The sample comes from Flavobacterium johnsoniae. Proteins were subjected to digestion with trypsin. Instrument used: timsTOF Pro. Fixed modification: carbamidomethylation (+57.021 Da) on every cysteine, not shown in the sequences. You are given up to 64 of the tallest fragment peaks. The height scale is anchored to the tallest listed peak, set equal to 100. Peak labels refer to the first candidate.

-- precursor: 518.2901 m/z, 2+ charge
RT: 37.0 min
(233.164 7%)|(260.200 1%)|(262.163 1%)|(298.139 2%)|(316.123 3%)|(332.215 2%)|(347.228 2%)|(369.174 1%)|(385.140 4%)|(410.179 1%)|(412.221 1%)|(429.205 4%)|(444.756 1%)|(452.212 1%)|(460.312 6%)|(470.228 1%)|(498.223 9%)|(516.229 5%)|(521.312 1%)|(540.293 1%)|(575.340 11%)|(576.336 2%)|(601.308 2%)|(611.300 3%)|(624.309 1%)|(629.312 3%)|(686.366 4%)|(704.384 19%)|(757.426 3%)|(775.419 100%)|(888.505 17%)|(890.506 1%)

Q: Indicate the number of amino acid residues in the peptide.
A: Residues: 9.

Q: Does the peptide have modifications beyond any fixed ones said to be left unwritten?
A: Negative.

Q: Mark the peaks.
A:
ion	m/z
y_2 +IK	260.200
y_3 +S	347.228
y_4 +L	460.312
y_5 +D	575.340
y_6 +E	704.384
y_7 +A	775.419
y_8 +L	888.505
y_8^2	444.756
y_6-H2O	686.366
a_2	233.164

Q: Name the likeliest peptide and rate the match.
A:
1) FLAEDLSIK [very strong]

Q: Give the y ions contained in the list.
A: y2, y3, y4, y5, y6, y7 and y8.

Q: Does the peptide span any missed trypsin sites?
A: No site was missed.

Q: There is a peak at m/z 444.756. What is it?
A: The peak at m/z 444.756 is the ion y_8^2, which here means the last 8 residues (LAEDLSIK), charge 2+.